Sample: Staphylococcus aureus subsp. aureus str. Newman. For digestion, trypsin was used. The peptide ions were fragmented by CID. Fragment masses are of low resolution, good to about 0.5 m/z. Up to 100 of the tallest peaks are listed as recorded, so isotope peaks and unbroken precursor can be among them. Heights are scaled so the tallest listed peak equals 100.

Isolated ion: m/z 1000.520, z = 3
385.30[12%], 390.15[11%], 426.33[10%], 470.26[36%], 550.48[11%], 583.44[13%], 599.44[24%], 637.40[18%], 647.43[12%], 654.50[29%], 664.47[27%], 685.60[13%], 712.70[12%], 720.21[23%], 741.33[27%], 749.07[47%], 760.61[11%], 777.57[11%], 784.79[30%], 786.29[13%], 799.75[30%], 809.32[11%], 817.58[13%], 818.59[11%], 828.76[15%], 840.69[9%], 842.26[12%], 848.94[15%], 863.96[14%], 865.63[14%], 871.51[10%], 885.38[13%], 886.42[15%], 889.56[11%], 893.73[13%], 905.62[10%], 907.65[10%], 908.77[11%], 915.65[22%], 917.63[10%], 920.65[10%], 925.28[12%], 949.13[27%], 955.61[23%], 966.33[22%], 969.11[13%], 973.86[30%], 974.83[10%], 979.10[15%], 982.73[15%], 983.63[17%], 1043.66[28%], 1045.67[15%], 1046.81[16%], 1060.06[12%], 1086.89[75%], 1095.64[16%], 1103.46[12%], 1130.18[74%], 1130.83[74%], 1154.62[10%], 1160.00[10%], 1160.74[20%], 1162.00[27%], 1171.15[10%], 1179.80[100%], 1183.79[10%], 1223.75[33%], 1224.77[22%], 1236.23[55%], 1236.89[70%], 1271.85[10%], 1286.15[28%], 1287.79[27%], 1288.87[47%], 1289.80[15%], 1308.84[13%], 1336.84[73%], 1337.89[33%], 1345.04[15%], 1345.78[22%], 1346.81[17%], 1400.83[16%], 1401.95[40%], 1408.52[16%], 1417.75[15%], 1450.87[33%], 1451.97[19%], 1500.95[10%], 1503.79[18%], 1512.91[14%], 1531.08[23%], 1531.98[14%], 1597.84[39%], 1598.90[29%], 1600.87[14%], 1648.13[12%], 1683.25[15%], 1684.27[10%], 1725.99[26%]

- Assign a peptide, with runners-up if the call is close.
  {"NADEVIVSSTSAEVTPVIK[Label:13C(6)15N(2)]LDGEPVNDGK[Label:13C(6)15N(2)]": "99%"}

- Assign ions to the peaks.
  1179.80 y23^2+; 1086.89 y21^2+; 1130.18 y22^2+; 1236.23 y24^2+; 749.07 y14^2+; 1597.84 y15; 799.75 y15^2+; 1598.90 y15 isotope; 949.13 y18^2+; 741.33 b7; 1503.79 b15; 637.40 y6; 848.94 y16^2+; 1600.87 b16; 1103.46 b11